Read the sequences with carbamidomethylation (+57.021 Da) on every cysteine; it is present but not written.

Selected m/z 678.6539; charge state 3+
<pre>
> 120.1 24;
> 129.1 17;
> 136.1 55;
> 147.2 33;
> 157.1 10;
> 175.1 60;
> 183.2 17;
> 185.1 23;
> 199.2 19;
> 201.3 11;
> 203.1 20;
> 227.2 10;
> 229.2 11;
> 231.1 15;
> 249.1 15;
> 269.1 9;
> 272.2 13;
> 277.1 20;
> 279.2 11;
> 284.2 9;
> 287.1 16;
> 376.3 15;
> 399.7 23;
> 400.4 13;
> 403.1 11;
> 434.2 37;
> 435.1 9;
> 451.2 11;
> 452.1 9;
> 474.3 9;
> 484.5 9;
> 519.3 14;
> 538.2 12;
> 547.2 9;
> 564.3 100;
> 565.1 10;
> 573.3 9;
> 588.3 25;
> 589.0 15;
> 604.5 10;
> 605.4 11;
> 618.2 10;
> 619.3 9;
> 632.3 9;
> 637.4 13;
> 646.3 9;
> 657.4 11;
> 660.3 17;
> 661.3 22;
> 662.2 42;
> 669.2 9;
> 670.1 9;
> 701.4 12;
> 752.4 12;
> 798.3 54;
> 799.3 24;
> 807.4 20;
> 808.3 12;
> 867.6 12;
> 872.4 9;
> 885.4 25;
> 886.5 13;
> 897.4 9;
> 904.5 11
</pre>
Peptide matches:
1. TEFNLM(+15.99)YAYSPLNAMPR - 0.99
Modified residues: oxidation on M6
Theoretical neutral mass: 2032.9387 Da
Bond coverage: 11 of 16
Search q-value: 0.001
Protein match: Histone-lysine N-methyltransferase SETD5 (Setd5, Q5XJV7)
Peak identities: {"y1+": 175.1, "y2+": 272.2, "y3+": 403.1, "y4+": 474.3, "y5+": 588.3, "y6+": 701.4, "y7+": 798.3, "y8+": 885.4, "b2+": 231.1, "b5+": 605.4, "b6+": 752.4, "y8-H2O++": 434.2, "b7-H2O+": 897.4, "a2+": 203.1, "immonium F": 120.1, "immonium Y": 136.1, "y7+ isotope": 799.3, "y8+ isotope": 886.5}

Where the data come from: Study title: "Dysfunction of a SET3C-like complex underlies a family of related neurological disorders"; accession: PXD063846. The sample was prepared from Mus musculus. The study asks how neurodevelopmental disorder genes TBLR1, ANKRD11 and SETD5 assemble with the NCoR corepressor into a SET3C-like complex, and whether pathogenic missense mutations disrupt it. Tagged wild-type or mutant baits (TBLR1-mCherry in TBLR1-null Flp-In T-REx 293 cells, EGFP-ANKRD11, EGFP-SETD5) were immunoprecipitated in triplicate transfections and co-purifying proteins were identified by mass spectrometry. Cleavage enzyme: trypsin. Fragmentation method: HCD. Fragment tolerance: 0.5 m/z.